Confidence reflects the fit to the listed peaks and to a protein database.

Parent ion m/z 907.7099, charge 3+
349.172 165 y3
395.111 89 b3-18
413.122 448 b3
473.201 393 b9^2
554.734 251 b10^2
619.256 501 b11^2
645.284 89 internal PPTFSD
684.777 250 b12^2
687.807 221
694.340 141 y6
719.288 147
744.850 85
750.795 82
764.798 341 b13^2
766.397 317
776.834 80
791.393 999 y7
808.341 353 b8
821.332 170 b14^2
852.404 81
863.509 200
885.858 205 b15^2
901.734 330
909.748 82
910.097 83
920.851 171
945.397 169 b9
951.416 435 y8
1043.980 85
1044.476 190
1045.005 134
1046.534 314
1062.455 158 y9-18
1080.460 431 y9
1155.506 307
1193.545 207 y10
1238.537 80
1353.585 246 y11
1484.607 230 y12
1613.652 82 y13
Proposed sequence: C[Carbamidomethyl]DHPAGGIHYEMC[Carbamidomethyl]IEC[Carbamidomethyl]PPTFSDK (very strong)
Modified residues: carbamidomethylation on C1, carbamidomethylation on C13 and carbamidomethylation on C16; Molecular formula: C115H169N31O38S4; Calculated monoisotopic mass: 2720.1128 Da; Protein: Tyrosine-protein phosphatase non-receptor type 12 (PTPN12, Q05209); Protein positions: 724-746; Observed mass: 2720.108 Da; Stretches of unproven order: C1-H3, P4-I8, P18-F20, S21-K23

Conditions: Sample origin: Homo sapiens. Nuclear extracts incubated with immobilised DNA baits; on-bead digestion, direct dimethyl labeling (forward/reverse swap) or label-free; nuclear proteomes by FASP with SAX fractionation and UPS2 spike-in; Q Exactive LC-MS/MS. Recorded for this sample: material: peripheral blood mononuclear cell nuclear extract; treatment: none (nuclear proteome); extract: nuclear extract, FASP digest; method: label-free, SAX fractionation; fraction: SAX pH 4. Digestion was done with trypsin. Fragmentation: HCD.